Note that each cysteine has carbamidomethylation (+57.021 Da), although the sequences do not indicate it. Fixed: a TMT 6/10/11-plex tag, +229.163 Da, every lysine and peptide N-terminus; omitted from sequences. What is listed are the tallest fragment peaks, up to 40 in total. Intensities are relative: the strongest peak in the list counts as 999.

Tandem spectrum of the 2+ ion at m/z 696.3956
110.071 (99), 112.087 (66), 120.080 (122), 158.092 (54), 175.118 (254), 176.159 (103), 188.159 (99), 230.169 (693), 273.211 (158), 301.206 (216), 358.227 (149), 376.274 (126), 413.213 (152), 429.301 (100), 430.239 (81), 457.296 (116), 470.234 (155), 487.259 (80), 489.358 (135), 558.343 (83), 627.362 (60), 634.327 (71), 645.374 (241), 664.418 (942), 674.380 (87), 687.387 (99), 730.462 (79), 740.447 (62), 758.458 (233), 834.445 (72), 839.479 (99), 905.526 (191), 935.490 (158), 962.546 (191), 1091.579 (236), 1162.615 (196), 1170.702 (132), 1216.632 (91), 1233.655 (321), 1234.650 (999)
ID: AGVTSIFGPGTR (prob. 99%)
Modifications: only the fixed ones
Precursor mass error: -0.4 ppm
Bond coverage: 9 of 11
Protein: methylmalonyl-CoA mutase (NEMVEDRAFT_v1g238314, A7RHJ6)
Position in protein: 763-774
Taxon: Nematostella vectensis
Neutral mass: 1390.777 Da
Annotated peaks: 112.087: R-NH3 immonium; 120.080: F immonium; 158.092: y1-NH3+; 175.118: y1+; 230.169: tag ion; 273.211: a1+; 301.206: b1+; 358.227: b2+; 413.213: y4-NH3+; 429.301: a3+; 430.239: y4+; 457.296: b3+; 470.234: y5-NH3+; 487.259: y5+; 558.343: b4+; 627.362: b5-H2O+; 634.327: y6+; 645.374: b5+; 687.387: precursor-H2O++; 730.462: a6+; 740.447: b6-H2O+; 758.458: b6+; 834.445: y8+; 905.526: b7+; 935.490: y9+; 962.546: b8+; 1091.579: y11+

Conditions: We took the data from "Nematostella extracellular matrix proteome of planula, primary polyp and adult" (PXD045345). The origin of the sample is Nematostella vectensis. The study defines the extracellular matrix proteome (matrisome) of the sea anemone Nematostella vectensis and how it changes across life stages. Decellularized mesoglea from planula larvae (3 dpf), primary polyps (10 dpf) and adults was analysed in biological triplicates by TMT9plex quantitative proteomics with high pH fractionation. Proteins were proteolysed with trypsin. These spectra were measured on Q Exactive.